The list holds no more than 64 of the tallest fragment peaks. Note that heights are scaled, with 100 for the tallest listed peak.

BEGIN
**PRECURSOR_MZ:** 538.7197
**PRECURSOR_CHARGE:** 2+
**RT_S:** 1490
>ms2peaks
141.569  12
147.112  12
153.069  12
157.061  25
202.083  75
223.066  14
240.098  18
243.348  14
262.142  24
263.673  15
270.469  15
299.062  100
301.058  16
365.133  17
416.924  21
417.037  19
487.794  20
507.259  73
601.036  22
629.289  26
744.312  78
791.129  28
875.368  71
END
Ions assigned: y1 at 147.11; y2 at 262.14; y5 at 629.29; y6 at 744.31; y7 at 875.37; b2 at 202.08
Peptide matches:
1. SNMDTEHDK - 0.99
PTMs: none; Molecular formula: C41H65N13O19S; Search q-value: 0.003; Precursor neutral mass: 1075.425 Da; Order taken from the database: S1-N2, T5-H7

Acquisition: Species: Arabidopsis thaliana. The digestion used trypsin.